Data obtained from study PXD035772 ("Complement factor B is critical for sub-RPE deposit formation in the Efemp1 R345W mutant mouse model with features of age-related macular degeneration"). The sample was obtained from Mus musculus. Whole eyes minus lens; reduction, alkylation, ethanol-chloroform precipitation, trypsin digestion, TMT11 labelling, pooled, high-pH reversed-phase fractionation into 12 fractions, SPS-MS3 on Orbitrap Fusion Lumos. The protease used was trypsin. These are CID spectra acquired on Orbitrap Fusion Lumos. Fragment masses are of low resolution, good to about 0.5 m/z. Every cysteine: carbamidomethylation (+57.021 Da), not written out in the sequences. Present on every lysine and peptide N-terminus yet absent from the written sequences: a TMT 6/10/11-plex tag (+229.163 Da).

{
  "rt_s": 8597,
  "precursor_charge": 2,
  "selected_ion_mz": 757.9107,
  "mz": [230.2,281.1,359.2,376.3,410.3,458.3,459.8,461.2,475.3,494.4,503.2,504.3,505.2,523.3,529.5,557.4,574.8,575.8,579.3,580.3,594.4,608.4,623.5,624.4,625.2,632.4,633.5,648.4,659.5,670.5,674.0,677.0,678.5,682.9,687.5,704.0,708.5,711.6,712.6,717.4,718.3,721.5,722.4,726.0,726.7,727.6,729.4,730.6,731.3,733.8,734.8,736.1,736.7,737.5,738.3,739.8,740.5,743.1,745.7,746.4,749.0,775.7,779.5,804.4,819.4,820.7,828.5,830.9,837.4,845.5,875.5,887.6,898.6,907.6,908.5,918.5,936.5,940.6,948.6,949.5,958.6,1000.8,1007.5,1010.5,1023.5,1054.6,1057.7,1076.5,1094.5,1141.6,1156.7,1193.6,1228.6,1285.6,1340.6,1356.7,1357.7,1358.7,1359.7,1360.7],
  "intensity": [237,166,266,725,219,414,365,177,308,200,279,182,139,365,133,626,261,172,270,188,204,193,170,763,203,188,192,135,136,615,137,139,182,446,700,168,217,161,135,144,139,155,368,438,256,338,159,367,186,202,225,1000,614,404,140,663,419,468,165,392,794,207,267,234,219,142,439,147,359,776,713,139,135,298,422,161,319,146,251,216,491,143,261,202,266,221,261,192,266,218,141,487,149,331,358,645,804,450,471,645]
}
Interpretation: GSSFQTVSAVFR (99%)
Mods: only the fixed ones
Calculated monoisotopic mass: 1513.8092 Da
Intensity explained: 17%
Bond coverage: 11 of 11
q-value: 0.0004
Species: Mus musculus
Measured neutral mass: 1513.807 Da
Ion assignments: 749.0 -> p-H2O++, 1193.6 -> b10+, 837.4 -> b6+, 1340.6 -> b11+, 936.5 -> b7+, 907.6 -> y8+, 579.3 -> y5+, 779.5 -> y7+, 1023.5 -> b8+, 1094.5 -> b9+, 1054.6 -> y9+, 819.4 -> b6-H2O+, 1141.6 -> y10+, 608.4 -> b4+, 1076.5 -> b9-H2O+, 678.5 -> y6+, 461.2 -> b3+, 918.5 -> b7-H2O+, 1228.6 -> y11+